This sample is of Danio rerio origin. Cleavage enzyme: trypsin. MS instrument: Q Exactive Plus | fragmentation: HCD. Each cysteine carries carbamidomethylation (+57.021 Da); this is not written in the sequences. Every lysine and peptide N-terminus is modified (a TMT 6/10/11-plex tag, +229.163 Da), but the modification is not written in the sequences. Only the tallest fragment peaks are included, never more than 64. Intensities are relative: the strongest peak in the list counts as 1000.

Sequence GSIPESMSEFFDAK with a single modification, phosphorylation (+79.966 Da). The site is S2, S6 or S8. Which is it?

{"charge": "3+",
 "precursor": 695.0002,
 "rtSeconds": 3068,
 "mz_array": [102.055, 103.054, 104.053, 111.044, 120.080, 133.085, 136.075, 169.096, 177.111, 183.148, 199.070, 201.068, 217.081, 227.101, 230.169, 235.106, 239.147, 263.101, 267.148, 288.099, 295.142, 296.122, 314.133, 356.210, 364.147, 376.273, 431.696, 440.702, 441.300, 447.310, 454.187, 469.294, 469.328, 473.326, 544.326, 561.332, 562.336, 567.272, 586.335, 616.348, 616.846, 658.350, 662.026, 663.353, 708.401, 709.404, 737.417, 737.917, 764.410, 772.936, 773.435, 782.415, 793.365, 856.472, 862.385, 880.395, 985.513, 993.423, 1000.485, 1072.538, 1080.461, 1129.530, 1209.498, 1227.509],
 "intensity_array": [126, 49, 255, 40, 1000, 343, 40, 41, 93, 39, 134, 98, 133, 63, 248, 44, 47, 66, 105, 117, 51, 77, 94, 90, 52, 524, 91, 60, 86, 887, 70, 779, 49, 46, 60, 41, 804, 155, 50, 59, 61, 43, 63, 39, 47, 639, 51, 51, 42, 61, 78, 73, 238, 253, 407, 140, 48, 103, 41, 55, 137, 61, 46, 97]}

The ions b2 at 454.187, b3 at 567.272 and b5 at 793.365 fit S2 and not S6. Judged by b3 at 567.272, b5 at 793.365 and b6 at 880.395, the fit is to S2 and not to S8. The residue carrying it is S2: GS(ph)IPESMSEFFDAK.

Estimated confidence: high, 99%
Fragment annotation:
immonium E	102.055
immonium M	104.053
immonium F	120.080
internal ES-H2O	199.070
internal ES	217.081
internal PE	227.101
intact tag	230.169
internal FD-CO	235.106
internal FD	263.101
internal FF-CO	267.148
internal FF	295.142
internal PES-H2O	296.122
internal PES	314.133
b2-H3PO4	356.210
internal SEF	364.147
y1	376.273
y2	447.310
b2	454.187
b3-H3PO4	469.294
y3-H2O	544.326
y3	562.336
b3	567.272
y4	709.404
b6-H3PO4	782.415
b5	793.365
y5	856.472
b6-H2O	862.385
b6	880.395
y6	985.513
b7-H2O	993.423
b8-H3PO4	1000.485
y7	1072.538
b8-H2O	1080.461
b9-H3PO4	1129.530
b9-H2O	1209.498
b9	1227.509